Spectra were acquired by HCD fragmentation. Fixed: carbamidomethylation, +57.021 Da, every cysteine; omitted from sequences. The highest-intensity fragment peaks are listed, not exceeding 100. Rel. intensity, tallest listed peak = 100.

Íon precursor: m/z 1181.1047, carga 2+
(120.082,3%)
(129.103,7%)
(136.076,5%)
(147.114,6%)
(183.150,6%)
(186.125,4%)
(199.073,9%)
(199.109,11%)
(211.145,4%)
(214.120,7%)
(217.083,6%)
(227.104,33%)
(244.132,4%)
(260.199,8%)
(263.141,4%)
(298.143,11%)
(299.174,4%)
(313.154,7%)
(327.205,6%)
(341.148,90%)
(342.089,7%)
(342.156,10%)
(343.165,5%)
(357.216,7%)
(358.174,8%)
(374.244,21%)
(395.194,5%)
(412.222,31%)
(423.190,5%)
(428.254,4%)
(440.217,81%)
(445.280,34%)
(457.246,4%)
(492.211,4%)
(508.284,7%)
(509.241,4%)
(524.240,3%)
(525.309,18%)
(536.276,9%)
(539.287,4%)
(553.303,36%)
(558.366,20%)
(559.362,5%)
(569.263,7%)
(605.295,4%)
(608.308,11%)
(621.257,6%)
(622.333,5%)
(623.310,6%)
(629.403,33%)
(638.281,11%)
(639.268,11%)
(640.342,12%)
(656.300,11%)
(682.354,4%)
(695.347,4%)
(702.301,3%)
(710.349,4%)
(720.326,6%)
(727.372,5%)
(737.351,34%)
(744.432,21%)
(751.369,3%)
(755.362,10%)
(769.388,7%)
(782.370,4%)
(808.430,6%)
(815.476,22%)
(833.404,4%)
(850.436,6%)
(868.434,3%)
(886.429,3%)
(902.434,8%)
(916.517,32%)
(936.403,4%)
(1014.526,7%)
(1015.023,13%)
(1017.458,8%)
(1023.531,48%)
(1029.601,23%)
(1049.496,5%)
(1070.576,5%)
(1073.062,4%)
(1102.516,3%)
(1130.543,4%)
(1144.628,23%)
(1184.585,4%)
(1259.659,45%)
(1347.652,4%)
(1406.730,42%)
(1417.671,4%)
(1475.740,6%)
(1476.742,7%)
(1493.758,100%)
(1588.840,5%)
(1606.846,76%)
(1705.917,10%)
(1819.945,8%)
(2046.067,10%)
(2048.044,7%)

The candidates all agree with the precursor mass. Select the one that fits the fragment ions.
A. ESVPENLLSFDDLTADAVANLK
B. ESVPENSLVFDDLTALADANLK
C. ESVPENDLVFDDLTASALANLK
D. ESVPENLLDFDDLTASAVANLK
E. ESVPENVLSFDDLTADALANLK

E, ESVPENVLSFDDLTADALANLK. Series b and y, matched ions: 13 for A, 18 for B, 14 for C, 12 for D and 23 for E.

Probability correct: 0.99
Fragment assignments:
120.082 imm. F
129.103 y1-H2O
147.114 y1
186.125 internal-NV-CO
199.073 b2-H2O
199.109 internal-PE-CO
214.120 internal-NV
217.083 b2
227.104 internal-PE
260.199 y2
298.143 b3-H2O
299.174 internal-LAN
327.205 internal-NVL
341.148 internal-PEN
343.165 internal-ENV
357.216 y3-NH3
374.244 y3
395.194 b4-H2O
428.254 y4-NH3
440.217 internal-VPEN
445.280 y4
524.240 b5-H2O
553.303 internal-PENVL
558.366 y5
629.403 y6
638.281 b6-H2O
639.268 b6-NH3
656.300 b6
695.347 y13-NH3(2+)
727.372 a7
737.351 b7-H2O
744.432 y7
755.362 b7
815.476 y8
850.436 b8-H2O
916.517 y9
1014.526 y19-H2O(2+)
1015.023 y19-NH3(2+)
1023.531 y19(2+)
1029.601 y10
1073.062 y20(2+)
1144.628 y11
1259.659 y12
1406.730 y13
1475.740 y14-H2O
1476.742 y14-NH3
1493.758 y14
1588.840 y15-H2O
1606.846 y15
1705.917 y16
1819.945 y17
2046.067 y19